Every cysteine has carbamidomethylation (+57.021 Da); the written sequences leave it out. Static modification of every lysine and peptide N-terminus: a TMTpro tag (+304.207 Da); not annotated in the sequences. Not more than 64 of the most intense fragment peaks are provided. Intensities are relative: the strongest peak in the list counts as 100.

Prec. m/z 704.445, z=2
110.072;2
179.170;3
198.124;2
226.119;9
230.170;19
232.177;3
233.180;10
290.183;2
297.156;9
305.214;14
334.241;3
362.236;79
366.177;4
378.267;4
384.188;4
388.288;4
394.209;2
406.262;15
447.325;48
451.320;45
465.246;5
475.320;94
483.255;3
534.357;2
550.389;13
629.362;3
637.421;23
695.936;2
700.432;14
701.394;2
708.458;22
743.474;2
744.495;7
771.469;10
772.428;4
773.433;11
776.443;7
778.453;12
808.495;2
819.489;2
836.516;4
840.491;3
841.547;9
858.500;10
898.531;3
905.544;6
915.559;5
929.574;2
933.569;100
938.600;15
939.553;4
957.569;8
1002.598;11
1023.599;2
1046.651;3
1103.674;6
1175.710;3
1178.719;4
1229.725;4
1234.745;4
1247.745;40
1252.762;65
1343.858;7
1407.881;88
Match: GIPQASVK - confident
Bonds covered: 7 of 7; From protein: Xin actin-binding repeat-containing protein 1-like (LOC103065898, A0A9F5MTW9); Location: 1059-1066; Measured neutral mass: 1406.875 Da
Explained peaks:
198.12,internal PQ-CO
226.12,internal PQ
297.16,internal PQA
305.21,tag ion
334.24,a1
362.24,b1
384.19,internal PQAS
447.33,a2
451.32,y1
475.32,b2
483.26,internal PQASV
550.39,y2
637.42,y3
695.94,precursor-NH3^2+
700.43,b4
708.46,y4
743.47,a5
771.47,b5
819.49,y5-NH3
836.52,y5
840.49,b6-H2O
858.50,b6
915.56,y6-H2O
929.57,a7
933.57,y6
939.55,b7-H2O
957.57,b7
1046.65,y7
1407.88,precursor

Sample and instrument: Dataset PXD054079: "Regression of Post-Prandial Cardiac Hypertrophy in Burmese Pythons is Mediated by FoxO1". The sample derives from Python bivittatus. Experimental condition: material: heart ventricle tissue; mixed: pooled feeding timepoints (TMT multiplex). The proteins underwent trypsin digestion. The peptides were measured on Q Exactive HF-X. Multiply charged fragments may be listed at their singly charged m/z, since the data were charge-deconvoluted.